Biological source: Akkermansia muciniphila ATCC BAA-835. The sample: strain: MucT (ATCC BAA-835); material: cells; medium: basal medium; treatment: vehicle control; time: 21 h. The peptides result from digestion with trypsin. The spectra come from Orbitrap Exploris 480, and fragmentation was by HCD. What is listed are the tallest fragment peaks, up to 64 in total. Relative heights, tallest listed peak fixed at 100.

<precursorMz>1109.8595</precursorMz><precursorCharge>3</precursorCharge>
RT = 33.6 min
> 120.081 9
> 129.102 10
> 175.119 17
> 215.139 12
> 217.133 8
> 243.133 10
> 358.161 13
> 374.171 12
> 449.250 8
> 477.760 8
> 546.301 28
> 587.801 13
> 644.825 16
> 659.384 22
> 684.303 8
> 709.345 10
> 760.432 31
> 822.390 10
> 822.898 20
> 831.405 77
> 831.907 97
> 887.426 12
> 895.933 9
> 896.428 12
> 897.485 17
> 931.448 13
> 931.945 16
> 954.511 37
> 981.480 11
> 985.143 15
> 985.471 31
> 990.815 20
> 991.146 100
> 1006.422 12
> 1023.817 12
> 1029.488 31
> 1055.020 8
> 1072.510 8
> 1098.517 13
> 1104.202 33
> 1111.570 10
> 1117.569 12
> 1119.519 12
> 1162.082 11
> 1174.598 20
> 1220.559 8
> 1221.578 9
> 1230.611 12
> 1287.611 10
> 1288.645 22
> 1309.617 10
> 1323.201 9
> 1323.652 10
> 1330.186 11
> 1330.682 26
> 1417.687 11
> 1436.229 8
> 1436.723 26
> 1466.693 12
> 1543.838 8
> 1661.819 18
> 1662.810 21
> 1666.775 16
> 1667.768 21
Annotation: y1 175.119, y5 546.301, y6 659.384, y7 760.432, y8 897.485, y8++ 449.250, y9 954.511, y9++ 477.760, y10 1117.569, y11 1174.598, y11++ 587.801, y12 1288.645, y12++ 644.825, y13 1417.687, y13++ 709.345, y15 1661.819, y15++ 831.405, y16++ 895.933, y17++ 931.448, y27+++ 990.815, b2 243.133, b3 358.161, b9 1006.422, b10 1119.519, b11 1220.559, b13 1466.693, b15 1666.775, y15-NH3++ 822.898, a2 215.139, internal EPF 374.171, immonium F 120.081, y15++ M+1 831.907, y16++ M+1 896.428, y17++ M+1 931.945, y15 M+1 1662.810, b15 M+1 1667.768
Possible identities:
#1 IEDPNDANHLTFVAEPFENGYGHTLGNSLR 99%
PTMs: none | Chemical formula: C146H215N41O49 | Precursor error: -0.8 ppm | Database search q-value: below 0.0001 | Organism: Akkermansia muciniphila